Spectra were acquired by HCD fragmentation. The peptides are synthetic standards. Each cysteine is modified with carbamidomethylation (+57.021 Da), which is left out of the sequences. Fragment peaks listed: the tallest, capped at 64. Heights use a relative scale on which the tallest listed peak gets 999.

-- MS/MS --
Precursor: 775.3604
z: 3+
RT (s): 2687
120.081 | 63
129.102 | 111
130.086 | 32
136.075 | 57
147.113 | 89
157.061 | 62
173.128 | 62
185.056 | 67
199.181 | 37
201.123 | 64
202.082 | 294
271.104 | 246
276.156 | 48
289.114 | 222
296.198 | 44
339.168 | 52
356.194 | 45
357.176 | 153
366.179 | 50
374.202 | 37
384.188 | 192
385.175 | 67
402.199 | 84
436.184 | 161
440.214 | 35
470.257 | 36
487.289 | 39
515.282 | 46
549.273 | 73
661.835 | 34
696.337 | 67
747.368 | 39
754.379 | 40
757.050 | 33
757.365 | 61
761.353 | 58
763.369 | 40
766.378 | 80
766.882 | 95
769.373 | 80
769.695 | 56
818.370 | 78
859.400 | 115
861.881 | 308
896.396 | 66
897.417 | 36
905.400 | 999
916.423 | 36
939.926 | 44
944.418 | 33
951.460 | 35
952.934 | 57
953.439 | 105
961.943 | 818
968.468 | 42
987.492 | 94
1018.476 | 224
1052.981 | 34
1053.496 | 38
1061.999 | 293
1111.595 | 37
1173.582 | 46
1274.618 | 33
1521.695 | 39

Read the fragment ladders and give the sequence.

At charge 3+, a precursor m/z of 775.3604 gives a neutral mass of 2323.059 Da.

Beginning at water plus a proton (19.018), read the y ions from the C-terminus:
y1 147.113: +128.095 = K
y2 276.156: +129.043 = E
y3 436.184: +160.028 = C(+57.02)
y4 549.273: +113.089 = L/I
y5 696.337: +147.064 = F
y6 859.400: +163.063 = Y
y7 987.492: +128.092 = K
y8 1173.582: +186.090 = W
y9 1274.618: +101.036 = T
y11 1521.695: +247.077 = possibly C(+57.02) + S
Step from the last y ion to MH+: 802.37 = a gap, left open

From the N-terminus, the b series, with one proton (1.007) as its origin:
b2 202.082: +201.075 = possibly N + S
b3 289.114: +87.032 = S
b4 402.199: +113.085 = L/I
b5 515.282: +113.083 = L/I

Across the two ladders, b 515.282 to the complement of y 1521.695: 288.10 = possibly C(+57.02) + Q

Partial sequence: {201.075}SLL{288.10}{247.077}TWKYFLCEK. L is written for L/I.

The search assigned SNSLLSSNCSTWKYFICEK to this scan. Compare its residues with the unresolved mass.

SN accounts for the 201.075 gap (calc. 201.075).
SSN accounts for the 288.10 gap (calc. 288.107).
C[Carbamidomethyl]S accounts for the 247.077 gap (calc. 247.063).
Total: 2323.061 Da calculated, 2323.059 Da from the precursor.

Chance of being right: 99%
Ions assigned:
147.11 → y1+
276.16 → y2+
436.18 → y3+
549.27 → y4+
696.34 → y5+
859.40 → y6+
987.49 → y7+
1173.58 → y8+
1274.62 → y9+
1521.70 → y11+
761.35 → y11++
818.37 → y12++
861.88 → y13++
905.40 → y14++
961.94 → y15++
1018.48 → y16++
1062.00 → y17++
202.08 → b2+
289.11 → b3+
402.20 → b4+
515.28 → b5+
129.10 → y1-H2O+
130.09 → y1-NH3+
896.40 → y14-H2O++
952.93 → y15-H2O++
953.44 → y15-NH3++
1053.50 → y17-NH3++
185.06 → b2-NH3+
271.10 → b3-H2O+
384.19 → b4-H2O+
385.18 → b4-NH3+
374.20 → a4+
487.29 → a5+
173.13 → SL-CO internal
201.12 → SL internal
120.08 → imm. F
136.08 → imm. Y